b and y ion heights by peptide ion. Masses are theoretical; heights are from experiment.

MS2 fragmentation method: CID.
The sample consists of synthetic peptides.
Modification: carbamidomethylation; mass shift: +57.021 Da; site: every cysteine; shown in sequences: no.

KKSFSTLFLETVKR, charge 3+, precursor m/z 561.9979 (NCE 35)
175.119	41	y1
201.645	4	y3++
246.152	12	b4++
252.169	13	y4++
257.197	21	b2
303.214	36	y2
316.690	20	y5++
340.192	6	b6++
344.229	12	b3
373.232	70	y6++
402.282	51	y3
446.766	77	y7++
470.269	21	b8++
491.298	14	b4
503.308	187	y8++
503.330	187	y4
526.811	66	b9++
553.832	73	y9++
578.330	17	b5
591.332	42	b10++
597.348	49	y10++
632.373	212	y5
641.856	35	b11++
670.882	75	y11++
679.377	20	b6
691.390	76	b12++
714.398	667	y12++
745.457	141	y6
755.437	38	b13++
778.446	999	y13++
792.461	54	b7
892.525	74	y7
939.530	37	b8
1005.609	11	y8
1052.614	10	b9
1106.657	4	y9
1181.656	7	b10
1193.689	5	y10
1340.757	2	y11
1381.773	6	b12
1427.789	1	y12

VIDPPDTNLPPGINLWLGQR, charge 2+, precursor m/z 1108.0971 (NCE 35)
360.199	12	y3
425.239	10	b4
473.283	19	y4
522.292	8	b5
577.327	9	y10++
625.854	19	y11++
637.319	11	b6
659.362	26	y5
682.396	6	y12++
738.367	25	b7
739.417	13	y13++
772.446	22	y6
847.455	7	y15++
852.410	34	b8
886.489	98	y7
895.981	36	y16++
944.507	999	y17++
965.494	384	b9
999.573	23	y8
1002.021	188	y18++
1056.595	27	y9
1058.563	43	y19++
1062.547	61	b10
1153.648	45	y10
1159.599	5	b11
1216.621	9	b12
1250.700	591	y11
1329.705	43	b13
1363.784	50	y12
1443.748	22	b14
1477.827	35	y13
1556.832	18	b15
1578.875	25	y14
1693.902	7	y15
1742.911	21	b16
1790.955	9	y16
1855.995	20	b17
1888.008	18	y17

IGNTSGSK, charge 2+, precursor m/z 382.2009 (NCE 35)
147.113	25	y1
171.113	262	b2
234.145	22	y2
240.127	8	y5++
285.156	57	b3
291.166	45	y3
297.148	44	y6++
325.659	38	y7++
378.198	32	y4
386.203	8	b4
473.235	33	b5
479.246	179	y5
530.257	18	b6
593.289	761	y6
617.289	11	b7
650.310	999	y7

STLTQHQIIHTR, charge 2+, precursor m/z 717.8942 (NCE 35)
276.167	172	y2
302.171	21	b3
384.230	91	y6++
398.701	21	b7++
403.219	154	b4
413.226	338	y3
452.759	163	y7++
455.243	77	b8++
511.785	44	b9++
526.310	514	y4
531.277	132	b5
567.312	291	y9++
623.854	320	y10++
630.838	66	b11++
639.394	353	y5
668.336	496	b6
767.452	638	y6
796.395	204	b7
904.511	999	y7
909.479	317	b8
1022.563	345	b9
1032.570	71	y8
1133.617	176	y9
1159.622	382	b10
1260.670	44	b11